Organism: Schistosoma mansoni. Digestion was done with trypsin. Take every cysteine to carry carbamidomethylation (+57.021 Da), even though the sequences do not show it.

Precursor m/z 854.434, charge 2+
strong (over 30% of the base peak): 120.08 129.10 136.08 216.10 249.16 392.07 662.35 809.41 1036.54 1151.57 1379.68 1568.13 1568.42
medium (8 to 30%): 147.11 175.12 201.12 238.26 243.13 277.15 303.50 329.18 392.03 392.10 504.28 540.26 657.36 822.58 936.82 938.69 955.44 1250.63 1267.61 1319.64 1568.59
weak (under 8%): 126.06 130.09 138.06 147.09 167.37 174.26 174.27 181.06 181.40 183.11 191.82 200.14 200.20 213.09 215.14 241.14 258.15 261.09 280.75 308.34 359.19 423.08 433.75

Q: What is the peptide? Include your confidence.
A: SQIEVDNLFGTELSR
ID confidence: 99%

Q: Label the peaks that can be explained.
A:
y1	175.12
y4	504.28
y6	662.35
y7	809.41
y9	1036.54
y10	1151.57
y11	1250.63
y12	1379.68
b2	216.10
b3	329.18
b5-NH3	540.26
imm(F)	120.08

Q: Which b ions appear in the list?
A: b2 and b3.

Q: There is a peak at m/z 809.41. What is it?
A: m/z 809.41: y7, the last 7 residues (FGTELSR), charge 1+.

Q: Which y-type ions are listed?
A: y1, y4, y6, y7, y9, y10, y11 and y12.